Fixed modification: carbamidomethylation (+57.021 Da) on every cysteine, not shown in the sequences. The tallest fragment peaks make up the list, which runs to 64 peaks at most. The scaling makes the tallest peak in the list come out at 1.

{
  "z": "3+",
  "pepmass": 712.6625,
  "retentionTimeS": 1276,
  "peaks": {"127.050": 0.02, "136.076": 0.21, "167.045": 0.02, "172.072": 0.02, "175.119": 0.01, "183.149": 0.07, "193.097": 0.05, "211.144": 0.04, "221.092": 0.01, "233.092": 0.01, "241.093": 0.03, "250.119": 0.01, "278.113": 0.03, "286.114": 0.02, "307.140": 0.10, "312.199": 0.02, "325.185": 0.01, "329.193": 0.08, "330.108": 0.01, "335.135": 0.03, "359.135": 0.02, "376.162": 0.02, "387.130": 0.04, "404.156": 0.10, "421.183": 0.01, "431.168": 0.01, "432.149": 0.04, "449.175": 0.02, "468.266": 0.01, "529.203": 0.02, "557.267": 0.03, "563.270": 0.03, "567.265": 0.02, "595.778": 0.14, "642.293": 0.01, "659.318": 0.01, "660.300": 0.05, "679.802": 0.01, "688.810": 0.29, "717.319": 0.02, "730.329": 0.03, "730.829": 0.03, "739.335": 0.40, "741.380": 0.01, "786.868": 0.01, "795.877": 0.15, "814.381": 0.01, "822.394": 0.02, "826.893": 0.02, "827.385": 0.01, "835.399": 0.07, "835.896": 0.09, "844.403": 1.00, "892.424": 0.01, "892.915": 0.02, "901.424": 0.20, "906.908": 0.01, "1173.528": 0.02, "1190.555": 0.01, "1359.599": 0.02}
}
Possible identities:
1) GGGYNPLTGEGGGTCSWRPGR (99%)
Modifications: only the fixed ones
Calculated mass: 2134.9603 Da
Precursor mass error: +2.5 ppm
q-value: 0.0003
Protein match: Selenoprotein S (Selenos, Q9BCZ4)
Residues: 161-181
Taxon: Mus musculus
Identified fragments: 136.076: Y immonium | 172.072: b(3) | 175.119: y(1) | 183.149: internal PL-CO | 193.097: internal GY-CO | 211.144: internal PL | 221.092: internal GY | 250.119: internal YN-CO | 278.113: internal YN | 307.140: a(4) | 325.185: internal NPL | 329.193: y(3) | 335.135: b(4) | 421.183: a(5) | 431.168: b(5)-H2O | 432.149: b(5)-NH3 | 449.175: b(5) | 468.266: y(4)-NH3 | 529.203: b(6)-NH3 | 567.265: y(10)++ | 595.778: y(11)++ | 642.293: b(7)-NH3 | 659.318: b(7) | 660.300: y(12)++ | 679.802: y(13)-H2O++ | 688.810: y(13)++ | 730.329: y(14)-H2O++ | 730.829: y(14)-H2O++ M+1 | 739.335: y(14)++ | 741.380: y(6)-NH3 | 786.868: y(15)-H2O++ | 795.877: y(15)++ | 835.399: y(16)-H2O++ | 835.896: y(16)-NH3++ | 844.403: y(16)++ | 892.424: y(17)-H2O++ | 892.915: y(17)-NH3++ | 901.424: y(17)++ | 1173.528: y(11)-NH3 | 1190.555: y(11) | 1359.599: y(13)-NH3

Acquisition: This one is from Mus musculus. Conditions of this sample: material: liver tissue; health: hepatocellular carcinoma. The enzyme used for digestion was trypsin. Precursors were fragmented using HCD; instrument: Orbitrap Fusion.